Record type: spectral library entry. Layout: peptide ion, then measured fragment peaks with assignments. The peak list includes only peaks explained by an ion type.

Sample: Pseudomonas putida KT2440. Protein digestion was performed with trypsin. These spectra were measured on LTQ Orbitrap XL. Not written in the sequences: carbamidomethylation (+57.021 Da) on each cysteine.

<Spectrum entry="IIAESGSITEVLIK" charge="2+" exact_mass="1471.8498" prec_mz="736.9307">
<mz>129.102 147.112 173.091 185.128 199.180 201.086 227.175 298.211 373.281 472.346 702.437 959.575 1046.604 1175.644 1246.686</mz>
<int>6 5 4 2 100 11 54 15 2 1 9 13 27 15 54</int>
<annotation>"y1-H2O+" "y1+" "AE-CO internal" "IA internal" "a2+" "AE internal" "b2+" "b3+" "y3+" "y4+" "y6+" "y9+" "y10+" "y11+" "y12+"</annotation>
</Spectrum>
Chance of being right: 99%

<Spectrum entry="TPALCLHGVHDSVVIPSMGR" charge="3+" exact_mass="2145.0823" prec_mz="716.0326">
<mz>171.112 175.119 270.145 298.175 383.228 547.264 601.293 644.809 660.348 682.347 685.339 694.339 743.872 759.418 882.432 945.519 949.499 974.500 1060.541</mz>
<int>12 5 13 35 11 100 5 21 28 5 11 12 5 45 16 11 31 18 10</int>
<annotation>"a2+" "y1+" "b3+" "IPS internal" "b4+" "y5+" "b11++" "b12++" "y6+" "y19+++" "b13-H2O++" "b13++" "b14++" "y7+" "y16++" "y9+" "b9+" "y18++" "y10+"</annotation>
</Spectrum>
Chance of being right: 99%

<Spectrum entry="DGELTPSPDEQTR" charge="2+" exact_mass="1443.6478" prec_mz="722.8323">
<mz>173.056 215.140 302.098 415.182 465.218 498.218 515.742 516.232 533.265 713.818 745.349 929.430 1030.471</mz>
<int>8 2 32 8 7 6 4 12 2 2 14 100 18</int>
<annotation>"b2+" "LT internal" "b3+" "b4+" "y8++" "b5-H2O+" "y9++" "b5+" "y4+" "parent-H2O++" "y6+" "y8+" "y9+"</annotation>
</Spectrum>
Chance of being right: 99%